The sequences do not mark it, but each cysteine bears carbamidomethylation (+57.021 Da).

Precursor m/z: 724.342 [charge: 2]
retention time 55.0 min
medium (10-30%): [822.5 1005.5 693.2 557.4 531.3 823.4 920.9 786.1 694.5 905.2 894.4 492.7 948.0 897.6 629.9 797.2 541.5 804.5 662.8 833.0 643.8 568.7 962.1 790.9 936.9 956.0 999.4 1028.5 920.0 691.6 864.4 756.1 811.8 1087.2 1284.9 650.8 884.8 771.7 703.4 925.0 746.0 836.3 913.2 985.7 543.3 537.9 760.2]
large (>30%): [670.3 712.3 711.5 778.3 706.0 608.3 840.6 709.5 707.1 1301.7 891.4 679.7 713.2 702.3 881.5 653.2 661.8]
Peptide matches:
1. QGWANIGIGM[Oxidation]WAQ | moderate
2. QGWANIGIGMW[Oxidation]AQ | very weak
The site of the modification is ambiguous.
Peak assignments under the best match: 670.3 (b6); 778.3 (y7); 608.3 (y5); 840.6 (b8); 1301.7 (b12); 891.4 (y8); 822.5 (b8-H2O); 1005.5 (y9); 557.4 (b5); 897.6 (b9)

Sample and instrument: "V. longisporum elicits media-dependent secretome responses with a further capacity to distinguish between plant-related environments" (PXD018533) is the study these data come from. The material is from Verticillium longisporum. Sample details: strain: Vl43; material: culture supernatant (exoproteome); medium: simulated xylem medium; time: 4 days in test medium after 4 days pre-culture. For digestion, trypsin was used. The fragmentation method was CID, and the measurements were made on LTQ Orbitrap Velos. Fragment m/z values are accurate only to about 0.5.